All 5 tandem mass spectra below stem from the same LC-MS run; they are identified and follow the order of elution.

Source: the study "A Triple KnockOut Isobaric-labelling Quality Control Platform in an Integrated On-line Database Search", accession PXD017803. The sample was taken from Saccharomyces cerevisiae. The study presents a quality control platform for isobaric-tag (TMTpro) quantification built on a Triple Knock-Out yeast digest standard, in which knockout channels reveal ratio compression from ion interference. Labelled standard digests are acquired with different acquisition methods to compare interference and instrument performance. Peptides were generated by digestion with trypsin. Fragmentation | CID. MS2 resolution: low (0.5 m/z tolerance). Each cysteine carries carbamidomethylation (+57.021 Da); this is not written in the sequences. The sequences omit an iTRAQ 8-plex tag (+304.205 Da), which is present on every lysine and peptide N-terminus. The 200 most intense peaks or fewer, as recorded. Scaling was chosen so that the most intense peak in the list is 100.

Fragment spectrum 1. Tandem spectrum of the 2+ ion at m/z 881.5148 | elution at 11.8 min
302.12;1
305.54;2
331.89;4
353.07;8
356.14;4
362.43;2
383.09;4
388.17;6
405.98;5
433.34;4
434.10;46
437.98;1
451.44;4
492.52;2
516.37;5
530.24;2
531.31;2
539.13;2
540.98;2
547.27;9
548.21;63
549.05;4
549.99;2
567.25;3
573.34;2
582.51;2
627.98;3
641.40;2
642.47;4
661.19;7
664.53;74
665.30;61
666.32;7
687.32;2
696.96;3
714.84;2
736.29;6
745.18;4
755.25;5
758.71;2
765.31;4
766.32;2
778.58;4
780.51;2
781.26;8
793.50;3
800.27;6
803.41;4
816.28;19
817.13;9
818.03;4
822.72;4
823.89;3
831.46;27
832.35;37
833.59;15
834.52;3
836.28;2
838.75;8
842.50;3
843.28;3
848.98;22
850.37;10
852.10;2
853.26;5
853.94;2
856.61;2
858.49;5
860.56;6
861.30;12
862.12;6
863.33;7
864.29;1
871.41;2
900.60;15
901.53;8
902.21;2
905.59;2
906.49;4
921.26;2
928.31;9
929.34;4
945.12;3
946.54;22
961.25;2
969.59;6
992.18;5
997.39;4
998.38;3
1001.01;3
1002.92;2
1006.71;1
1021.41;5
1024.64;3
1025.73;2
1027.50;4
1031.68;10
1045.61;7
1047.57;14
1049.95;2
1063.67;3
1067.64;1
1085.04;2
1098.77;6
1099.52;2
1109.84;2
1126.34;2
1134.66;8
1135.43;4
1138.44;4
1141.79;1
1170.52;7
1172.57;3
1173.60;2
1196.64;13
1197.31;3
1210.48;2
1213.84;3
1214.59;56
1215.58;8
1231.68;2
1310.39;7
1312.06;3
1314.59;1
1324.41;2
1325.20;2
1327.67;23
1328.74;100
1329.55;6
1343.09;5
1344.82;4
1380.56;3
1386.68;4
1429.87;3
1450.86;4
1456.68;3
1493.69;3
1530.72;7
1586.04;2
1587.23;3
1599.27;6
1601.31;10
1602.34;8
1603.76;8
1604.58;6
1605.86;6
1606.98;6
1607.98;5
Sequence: EPPSTPSTLPK - high
Modified residues: only the fixed ones | Molecular formula: C65[13C]14H132N18[15N]2O24 | Theoretical neutral mass: 1761.0134 Da | Precursor error: +0.9 ppm | Bonds covered: 5 of 10 | Source protein: Eukaryotic translation initiation factor 3 subunit A (RPG1, P38249)
Interpreted peaks: y2 (548.21); y6 (946.54); y7 (1047.57); y8 (1134.66); y10 (1328.74); y10^2 (664.53); b1 (434.10); b5 (816.28); b9 (1214.59); y5-18 (831.46); b9-18 (1196.64); y2 iso1 (549.05); b5 iso1 (817.13); b9 iso1 (1215.58); y10 iso1 (1329.55)

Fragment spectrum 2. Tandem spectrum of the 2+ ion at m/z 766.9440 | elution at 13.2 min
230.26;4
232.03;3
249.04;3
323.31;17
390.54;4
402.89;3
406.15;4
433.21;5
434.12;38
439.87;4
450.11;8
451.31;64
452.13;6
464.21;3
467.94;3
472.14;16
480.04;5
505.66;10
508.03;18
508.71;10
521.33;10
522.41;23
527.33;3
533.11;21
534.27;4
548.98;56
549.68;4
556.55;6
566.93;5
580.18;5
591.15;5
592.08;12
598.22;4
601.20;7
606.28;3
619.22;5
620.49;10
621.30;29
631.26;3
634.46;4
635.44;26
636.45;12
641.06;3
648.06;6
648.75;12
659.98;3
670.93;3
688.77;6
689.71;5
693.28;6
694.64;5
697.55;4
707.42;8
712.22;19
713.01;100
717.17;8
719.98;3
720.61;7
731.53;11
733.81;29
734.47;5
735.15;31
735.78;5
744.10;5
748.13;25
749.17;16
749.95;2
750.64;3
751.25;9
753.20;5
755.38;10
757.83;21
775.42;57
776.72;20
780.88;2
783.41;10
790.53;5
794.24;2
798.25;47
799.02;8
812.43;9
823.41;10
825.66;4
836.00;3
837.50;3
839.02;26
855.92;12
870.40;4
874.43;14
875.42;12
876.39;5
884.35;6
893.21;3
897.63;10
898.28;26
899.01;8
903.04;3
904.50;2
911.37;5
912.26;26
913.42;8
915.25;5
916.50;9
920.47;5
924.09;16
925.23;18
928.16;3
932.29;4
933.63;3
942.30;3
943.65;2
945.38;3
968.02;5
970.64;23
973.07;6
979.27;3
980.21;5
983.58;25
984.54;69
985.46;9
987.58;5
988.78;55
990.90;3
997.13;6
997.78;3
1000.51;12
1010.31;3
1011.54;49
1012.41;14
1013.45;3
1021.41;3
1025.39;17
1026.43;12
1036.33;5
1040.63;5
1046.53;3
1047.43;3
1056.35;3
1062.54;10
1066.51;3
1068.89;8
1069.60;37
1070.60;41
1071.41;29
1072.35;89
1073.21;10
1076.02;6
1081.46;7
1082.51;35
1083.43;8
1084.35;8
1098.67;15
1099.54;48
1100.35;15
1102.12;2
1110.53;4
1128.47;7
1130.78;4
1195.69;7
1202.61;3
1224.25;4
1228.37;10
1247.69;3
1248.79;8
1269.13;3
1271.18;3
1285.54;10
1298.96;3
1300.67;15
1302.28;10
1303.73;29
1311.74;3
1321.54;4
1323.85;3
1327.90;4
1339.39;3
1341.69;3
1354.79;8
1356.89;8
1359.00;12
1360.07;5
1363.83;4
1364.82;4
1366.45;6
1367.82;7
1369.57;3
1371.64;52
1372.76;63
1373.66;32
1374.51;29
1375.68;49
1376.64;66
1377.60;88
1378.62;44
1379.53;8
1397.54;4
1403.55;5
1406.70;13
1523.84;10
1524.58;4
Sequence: EDSVYLAK - high
Modified residues: only the fixed ones | Molecular formula: C55[13C]14H113N15[15N]2O21 | Theoretical neutral mass: 1531.8707 Da | Precursor error: +1.8 ppm | Bonds covered: 7 of 7
Interpreted peaks: y1 (451.31); y2 (522.41); y3 (635.44); y4 (798.25); y5 (897.63); y6 (984.54); y7 (1099.54); b1 (434.12); b2 (548.98); b4 (735.15); b5 (898.28); b6 (1011.54); b7 (1082.51); a1 (406.15); a2 (521.33); prec-18^2 (757.83); y1 iso1 (452.13); y3 iso1 (636.45); y6 iso1 (985.46); b6 iso1 (1012.41); b7 iso1 (1083.43); y7 iso1 (1100.35)

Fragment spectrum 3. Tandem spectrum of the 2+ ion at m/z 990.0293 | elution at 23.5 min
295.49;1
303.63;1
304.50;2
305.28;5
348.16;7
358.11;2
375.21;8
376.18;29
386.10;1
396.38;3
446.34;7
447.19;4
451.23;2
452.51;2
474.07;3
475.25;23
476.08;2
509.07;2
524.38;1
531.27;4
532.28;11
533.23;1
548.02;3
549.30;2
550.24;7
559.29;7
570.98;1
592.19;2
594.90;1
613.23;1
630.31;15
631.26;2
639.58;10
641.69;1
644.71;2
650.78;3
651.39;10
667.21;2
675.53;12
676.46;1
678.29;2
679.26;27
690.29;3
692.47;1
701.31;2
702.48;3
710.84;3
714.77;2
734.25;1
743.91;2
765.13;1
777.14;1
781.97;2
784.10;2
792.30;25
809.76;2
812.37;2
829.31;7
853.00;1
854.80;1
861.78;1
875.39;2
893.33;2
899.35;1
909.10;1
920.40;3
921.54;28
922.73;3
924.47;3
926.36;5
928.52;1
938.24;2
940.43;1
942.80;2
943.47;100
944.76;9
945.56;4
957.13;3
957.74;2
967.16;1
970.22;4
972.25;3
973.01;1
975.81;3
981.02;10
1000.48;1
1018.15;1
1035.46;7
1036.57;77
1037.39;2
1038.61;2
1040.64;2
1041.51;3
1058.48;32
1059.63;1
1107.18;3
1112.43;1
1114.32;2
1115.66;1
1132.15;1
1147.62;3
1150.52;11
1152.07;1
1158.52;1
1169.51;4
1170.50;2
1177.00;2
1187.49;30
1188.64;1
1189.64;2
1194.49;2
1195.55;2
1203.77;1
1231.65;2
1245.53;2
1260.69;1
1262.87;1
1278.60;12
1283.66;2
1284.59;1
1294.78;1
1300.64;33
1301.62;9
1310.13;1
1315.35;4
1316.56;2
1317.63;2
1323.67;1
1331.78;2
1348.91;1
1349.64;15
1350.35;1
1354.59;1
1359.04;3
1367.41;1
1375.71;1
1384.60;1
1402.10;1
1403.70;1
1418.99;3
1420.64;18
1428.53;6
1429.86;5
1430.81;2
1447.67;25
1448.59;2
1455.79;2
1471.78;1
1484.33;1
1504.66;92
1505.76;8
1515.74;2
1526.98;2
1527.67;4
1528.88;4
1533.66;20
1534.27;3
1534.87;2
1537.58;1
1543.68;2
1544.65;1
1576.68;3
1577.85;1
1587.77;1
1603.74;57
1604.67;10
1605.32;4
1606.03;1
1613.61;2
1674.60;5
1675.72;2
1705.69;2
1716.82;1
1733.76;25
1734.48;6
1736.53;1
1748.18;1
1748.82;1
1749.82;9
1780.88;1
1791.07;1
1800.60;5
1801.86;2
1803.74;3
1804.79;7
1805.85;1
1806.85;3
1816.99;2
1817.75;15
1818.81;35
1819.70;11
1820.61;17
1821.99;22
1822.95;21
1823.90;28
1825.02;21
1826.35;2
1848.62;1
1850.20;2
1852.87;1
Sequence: AVGFIEDNQAAIAEAR - high
Modified residues: only the fixed ones | Molecular formula: C79[13C]7H139N24[15N]O28 | Theoretical neutral mass: 1978.0427 Da | Precursor error: +0.7 ppm | Bonds covered: 15 of 15 | Source protein: ATP-dependent 6-phosphofructokinase (PFK2, A6ZMR7)
Interpreted peaks: y3 (375.21); y5 (559.29); y6 (630.31); y7 (701.31); y8 (829.31); y9 (943.47); y10 (1058.48); y11 (1187.49); y12 (1300.64); y12^2 (650.78); y13 (1447.67); y14 (1504.66); y15 (1603.74); b1 (376.18); b2 (475.25); b3 (532.28); b4 (679.26); b5 (792.30); b6 (921.54); b7 (1036.57); b8 (1150.52); b9 (1278.60); b10 (1349.64); b11 (1420.64); b12 (1533.66); b14 (1733.76); b15 (1804.79); y3-17 (358.11); y9-17 (926.36); y10-17 (1041.51); y11-18 (1169.51); a1 (348.16); a4 (651.39); prec-18^2 (981.02); b2 iso1 (476.08); b3 iso1 (533.23); y6 iso1 (631.26); b6 iso1 (922.73); b7 iso1 (1037.39); y10 iso1 (1059.63); y11 iso1 (1188.64); y12 iso1 (1301.62); y13 iso1 (1448.59); y14 iso1 (1505.76); y15 iso1 (1604.67); b15 iso1 (1805.85)

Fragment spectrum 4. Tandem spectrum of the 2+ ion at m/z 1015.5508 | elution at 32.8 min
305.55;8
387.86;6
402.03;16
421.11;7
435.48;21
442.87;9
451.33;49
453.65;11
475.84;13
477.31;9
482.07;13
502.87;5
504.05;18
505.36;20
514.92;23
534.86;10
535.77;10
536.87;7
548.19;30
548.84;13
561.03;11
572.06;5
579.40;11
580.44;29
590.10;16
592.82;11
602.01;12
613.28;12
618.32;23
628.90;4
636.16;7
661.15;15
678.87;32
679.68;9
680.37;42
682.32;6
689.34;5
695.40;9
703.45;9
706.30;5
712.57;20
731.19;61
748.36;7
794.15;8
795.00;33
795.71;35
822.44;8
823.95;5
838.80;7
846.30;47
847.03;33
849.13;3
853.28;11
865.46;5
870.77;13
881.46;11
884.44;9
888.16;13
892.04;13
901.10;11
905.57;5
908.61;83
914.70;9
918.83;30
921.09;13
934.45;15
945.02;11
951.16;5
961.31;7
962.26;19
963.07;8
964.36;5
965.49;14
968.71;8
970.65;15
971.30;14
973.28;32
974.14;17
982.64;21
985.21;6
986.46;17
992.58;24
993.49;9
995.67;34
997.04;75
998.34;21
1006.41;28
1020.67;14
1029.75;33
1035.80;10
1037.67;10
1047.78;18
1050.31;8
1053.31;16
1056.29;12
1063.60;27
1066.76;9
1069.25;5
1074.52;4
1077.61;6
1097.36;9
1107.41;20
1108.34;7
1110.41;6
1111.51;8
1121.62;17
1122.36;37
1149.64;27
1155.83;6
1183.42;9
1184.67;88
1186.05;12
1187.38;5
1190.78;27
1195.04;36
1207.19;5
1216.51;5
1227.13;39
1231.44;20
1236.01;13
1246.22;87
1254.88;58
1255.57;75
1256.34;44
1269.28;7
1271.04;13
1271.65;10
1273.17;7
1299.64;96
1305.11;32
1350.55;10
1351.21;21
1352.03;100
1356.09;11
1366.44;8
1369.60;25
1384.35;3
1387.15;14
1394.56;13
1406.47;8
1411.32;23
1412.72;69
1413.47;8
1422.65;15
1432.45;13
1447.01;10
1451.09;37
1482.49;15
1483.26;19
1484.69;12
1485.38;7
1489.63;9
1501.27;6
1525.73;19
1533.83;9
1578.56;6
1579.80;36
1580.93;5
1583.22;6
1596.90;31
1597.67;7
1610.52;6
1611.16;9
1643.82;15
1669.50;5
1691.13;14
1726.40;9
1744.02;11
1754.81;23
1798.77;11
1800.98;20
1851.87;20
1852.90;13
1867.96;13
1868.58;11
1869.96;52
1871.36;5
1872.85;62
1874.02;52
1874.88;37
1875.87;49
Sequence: EAILDFENDVEK - high
Modified residues: only the fixed ones | Molecular formula: C76[13C]14H144N20[15N]2O30 | Theoretical neutral mass: 2029.0829 Da | Precursor error: +2.0 ppm | Bonds covered: 9 of 11 | Source protein: 3-hydroxyanthranilate 3,4-dioxygenase (BNA1, P47096)
Interpreted peaks: y1 (451.33); y2 (580.44); y5 (908.61); y6 (1037.67); y7 (1184.67); y7^2 (592.82); y8 (1299.64); y9 (1412.72); y10 (1525.73); y11 (1596.90); b2 (505.36); b3 (618.32); b5 (846.30); b11 (1579.80); a2 (477.31); a4 (703.45); prec-18^2 (1006.41); b11 iso1 (1580.93)

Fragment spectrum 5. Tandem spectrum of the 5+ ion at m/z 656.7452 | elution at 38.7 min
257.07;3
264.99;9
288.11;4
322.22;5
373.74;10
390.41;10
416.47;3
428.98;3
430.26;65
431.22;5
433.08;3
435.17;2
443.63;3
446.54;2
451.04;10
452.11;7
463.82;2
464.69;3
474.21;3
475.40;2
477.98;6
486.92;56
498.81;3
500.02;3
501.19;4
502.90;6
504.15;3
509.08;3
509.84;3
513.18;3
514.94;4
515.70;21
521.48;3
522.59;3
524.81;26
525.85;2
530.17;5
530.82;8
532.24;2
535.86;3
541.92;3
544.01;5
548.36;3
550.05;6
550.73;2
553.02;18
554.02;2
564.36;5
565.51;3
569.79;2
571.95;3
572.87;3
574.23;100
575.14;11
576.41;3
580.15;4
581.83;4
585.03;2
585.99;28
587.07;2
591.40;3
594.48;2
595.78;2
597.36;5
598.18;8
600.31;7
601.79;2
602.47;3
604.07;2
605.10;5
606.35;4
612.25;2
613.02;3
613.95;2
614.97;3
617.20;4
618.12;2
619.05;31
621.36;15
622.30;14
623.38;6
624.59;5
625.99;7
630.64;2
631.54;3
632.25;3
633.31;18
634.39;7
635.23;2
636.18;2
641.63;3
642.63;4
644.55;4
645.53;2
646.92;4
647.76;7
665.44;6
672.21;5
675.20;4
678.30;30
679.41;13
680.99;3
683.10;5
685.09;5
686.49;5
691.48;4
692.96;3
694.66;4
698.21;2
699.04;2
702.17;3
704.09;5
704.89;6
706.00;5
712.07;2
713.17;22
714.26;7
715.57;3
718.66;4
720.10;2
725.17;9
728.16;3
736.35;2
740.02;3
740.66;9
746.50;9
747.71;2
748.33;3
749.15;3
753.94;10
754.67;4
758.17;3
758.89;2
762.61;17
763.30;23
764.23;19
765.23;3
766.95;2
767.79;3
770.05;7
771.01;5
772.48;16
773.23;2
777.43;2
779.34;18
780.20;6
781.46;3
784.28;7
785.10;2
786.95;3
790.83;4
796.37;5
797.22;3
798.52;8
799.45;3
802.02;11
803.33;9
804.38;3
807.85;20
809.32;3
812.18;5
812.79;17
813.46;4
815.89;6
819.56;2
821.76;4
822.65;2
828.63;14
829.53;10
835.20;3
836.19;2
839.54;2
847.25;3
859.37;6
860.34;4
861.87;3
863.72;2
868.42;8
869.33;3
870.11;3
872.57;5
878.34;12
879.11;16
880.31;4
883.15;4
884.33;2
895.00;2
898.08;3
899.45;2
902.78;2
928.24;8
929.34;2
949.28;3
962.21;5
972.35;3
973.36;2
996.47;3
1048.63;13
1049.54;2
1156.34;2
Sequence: QAAGNLISQGIDALVVCGGDGSLTGADLFR - fairly high
Modified residues: only the fixed ones | Molecular formula: C133[13C]7H231N40[15N]O47S | Theoretical neutral mass: 3278.6872 Da | Precursor error: +0.7 ppm | Bonds covered: 11 of 29 | Source protein: ATP-dependent 6-phosphofructokinase subunit alpha (PFK1, P16861)
Interpreted peaks: y3 (435.17); y5 (621.36); y6 (678.30); y7 (779.34); y7^2 (390.41); y13^2 (633.31); y15^2 (763.30); y16^2 (812.79); b5 (746.50); b6^2 (430.26); b7^2 (486.92); b15^2 (878.34); b16^2 (928.24); y15-18^2 (753.94); y6 iso1 (679.41); y7 iso1 (780.20)